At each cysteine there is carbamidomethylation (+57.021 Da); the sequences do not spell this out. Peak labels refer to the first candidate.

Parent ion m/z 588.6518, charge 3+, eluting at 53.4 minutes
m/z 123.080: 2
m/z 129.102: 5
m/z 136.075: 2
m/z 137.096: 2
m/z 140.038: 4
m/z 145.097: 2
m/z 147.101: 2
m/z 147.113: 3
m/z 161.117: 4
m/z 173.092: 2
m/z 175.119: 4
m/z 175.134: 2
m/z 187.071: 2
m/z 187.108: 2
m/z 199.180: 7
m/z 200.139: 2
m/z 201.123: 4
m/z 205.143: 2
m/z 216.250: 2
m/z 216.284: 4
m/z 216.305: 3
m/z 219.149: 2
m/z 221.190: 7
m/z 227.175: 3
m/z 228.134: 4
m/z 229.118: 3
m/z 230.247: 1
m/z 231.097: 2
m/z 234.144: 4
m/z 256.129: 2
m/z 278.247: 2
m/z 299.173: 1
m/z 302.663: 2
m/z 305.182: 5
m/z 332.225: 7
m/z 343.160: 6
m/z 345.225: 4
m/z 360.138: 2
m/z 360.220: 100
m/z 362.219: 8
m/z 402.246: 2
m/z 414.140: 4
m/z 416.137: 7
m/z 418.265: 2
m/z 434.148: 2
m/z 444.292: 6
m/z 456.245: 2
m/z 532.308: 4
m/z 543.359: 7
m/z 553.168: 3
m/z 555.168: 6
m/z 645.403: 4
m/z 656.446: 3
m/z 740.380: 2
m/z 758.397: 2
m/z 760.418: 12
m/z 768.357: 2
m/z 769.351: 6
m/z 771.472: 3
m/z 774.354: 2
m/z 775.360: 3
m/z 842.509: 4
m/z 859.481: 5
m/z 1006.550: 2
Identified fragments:
| m/z | ion |
|---|---|
| 129.102 | y1-H2O |
| 147.113 | y1 |
| 199.180 | a2 |
| 201.123 | y4-NH3 2+ |
| 227.175 | b2 |
| 234.144 | y2 |
| 305.182 | y3 |
| 418.265 | y4 |
| 532.308 | y5 |
| 740.380 | b7-H2O |
| 758.397 | b7 |
| 760.418 | y7 |
| 859.481 | y8 |
| 1006.550 | y9 |
Rank 1: IITATEEFVDINIASK (very high, 99%)
Calculated mass: 1762.9353 Da; Error: -1.0 ppm; Explained intensity: 19%; Bonds covered: 9 of 15; Order not shown by the fragments: T3-E7, D10-I11

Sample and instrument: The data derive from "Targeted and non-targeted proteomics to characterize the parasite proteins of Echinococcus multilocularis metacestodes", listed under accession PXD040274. Taxon: Echinococcus multilocularis. The sample: material: metacestode vesicle tissue; method: nanoLC C18, Q Exactive, data-dependent label-free. Protease: trypsin. Fragmented using HCD.